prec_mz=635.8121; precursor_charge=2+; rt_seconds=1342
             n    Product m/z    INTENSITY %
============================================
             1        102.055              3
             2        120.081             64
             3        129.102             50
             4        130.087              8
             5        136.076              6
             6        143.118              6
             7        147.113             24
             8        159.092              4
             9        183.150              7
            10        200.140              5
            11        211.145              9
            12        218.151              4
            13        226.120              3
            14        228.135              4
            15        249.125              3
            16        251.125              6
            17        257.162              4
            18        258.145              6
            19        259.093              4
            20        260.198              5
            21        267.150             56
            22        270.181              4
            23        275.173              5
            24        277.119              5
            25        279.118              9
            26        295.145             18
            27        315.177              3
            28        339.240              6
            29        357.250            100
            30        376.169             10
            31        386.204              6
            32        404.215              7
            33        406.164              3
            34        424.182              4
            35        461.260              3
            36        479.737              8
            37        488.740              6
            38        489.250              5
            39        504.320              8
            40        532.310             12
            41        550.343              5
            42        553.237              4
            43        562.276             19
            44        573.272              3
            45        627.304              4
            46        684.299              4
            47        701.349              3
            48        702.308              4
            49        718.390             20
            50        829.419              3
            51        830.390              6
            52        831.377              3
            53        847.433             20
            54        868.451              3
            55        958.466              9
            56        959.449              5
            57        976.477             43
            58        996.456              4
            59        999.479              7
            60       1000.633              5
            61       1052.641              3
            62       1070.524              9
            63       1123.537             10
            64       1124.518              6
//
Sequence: FFEEWKEQK (high, 99%)
Molecular formula: C61H83N13O17; Theoretical neutral mass: 1269.6030 Da; Mass error: +5.2 ppm; Source protein: Alanine--tRNA ligase (alaS, P61710); Location: 769-777; Taxon: Methanococcus maripaludis; Precursor neutral mass: 1269.610 Da; Residues whose order the peaks leave open: none
Ions assigned: 102.055 [imm. E], 120.081 [imm. F], 129.102 [y1-18], 130.087 [y1-17], 147.113 [y1], 159.092 [imm. W], 249.125 [int FE-28], 257.162 [y2-18], 258.145 [y2-17], 259.093 [int EE], 267.150 [a2], 275.173 [y2], 277.119 [int FE], 295.145 [b2], 386.204 [y3-18], 404.215 [y3], 406.164 [int FEE], 424.182 [b3], 479.737 [y7-18(2+)], 488.740 [y7(2+)], 532.310 [y4], 553.237 [b4], 562.276 [y8(2+)], 573.272 [int EEWK], 627.304 [parent-17(2+)], 718.390 [y5], 829.419 [y6-18], 847.433 [y6], 958.466 [y7-18], 959.449 [y7-17], 976.477 [y7], 996.456 [b7], 1123.537 [y8], 1124.518 [b8]

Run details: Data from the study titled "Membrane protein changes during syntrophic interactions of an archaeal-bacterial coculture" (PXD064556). Organisms in this study: Nitratidesulfovibrio vulgaris str. Hildenborough and Methanococcus maripaludis S2. Conditions of this sample: treatment: monoculture; material: whole cells; medium: CCMA medium, anaerobic, 37 °C; time: stationary phase. Proteins were proteolysed with trypsin. Instrument: Orbitrap Exploris 480 (fragmentation by HCD).